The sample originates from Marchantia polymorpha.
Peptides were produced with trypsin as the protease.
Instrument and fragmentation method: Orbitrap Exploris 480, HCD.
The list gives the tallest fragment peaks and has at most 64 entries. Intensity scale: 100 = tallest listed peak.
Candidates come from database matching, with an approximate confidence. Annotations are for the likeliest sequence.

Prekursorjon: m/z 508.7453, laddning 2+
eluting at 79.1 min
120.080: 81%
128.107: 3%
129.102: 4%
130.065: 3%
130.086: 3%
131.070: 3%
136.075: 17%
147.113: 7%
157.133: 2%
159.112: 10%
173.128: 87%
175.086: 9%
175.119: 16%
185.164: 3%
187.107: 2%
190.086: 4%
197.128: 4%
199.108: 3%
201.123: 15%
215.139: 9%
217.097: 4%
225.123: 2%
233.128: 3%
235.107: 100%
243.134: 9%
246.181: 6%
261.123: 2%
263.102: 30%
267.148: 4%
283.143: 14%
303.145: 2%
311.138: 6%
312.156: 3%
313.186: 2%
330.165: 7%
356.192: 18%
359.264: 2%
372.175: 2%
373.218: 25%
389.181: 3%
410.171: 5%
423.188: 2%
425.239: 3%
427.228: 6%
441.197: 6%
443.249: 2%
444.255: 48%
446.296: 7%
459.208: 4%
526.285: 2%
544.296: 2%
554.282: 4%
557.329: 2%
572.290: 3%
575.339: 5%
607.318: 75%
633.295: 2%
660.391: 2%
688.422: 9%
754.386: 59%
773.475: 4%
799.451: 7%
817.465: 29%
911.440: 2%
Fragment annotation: 175.119 is y1 +R | 373.218 is y3 +PT | 444.255 is y4 +A | 607.318 is y5 +Y | 754.386 is y6 +F | 263.102 is b2 +DF | 410.171 is b3 +F | 356.192 is y3-NH3 | 427.228 is y4-NH3 | 235.107 is a2 | 199.108 is int(PT) | 283.143 is int(FY-CO) | 311.138 is int(FY) | 120.080 is immonium F | 136.075 is immonium Y
Candidate: DFFYAPTR [0.99]
Monoisotopic mass: 1015.4763 Da
Precursor error: -0.3 ppm
Share of listed intensity explained: 61%
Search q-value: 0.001
Observed mass: 1015.476 Da
Order not fixed by the main ion series: D1-F2, P6-T7
Another precursor seems to contribute: SIELESLVK/2 at m/z 509.29, with 147.113 is y1 | 201.123 is b2 | 246.181 is y2 | 330.165 is b3 | 359.264 is y3 | 443.249 is b4 | 446.296 is y4 | 572.290 is b5 | 575.339 is y5 | 688.422 is y6 | 817.465 is y7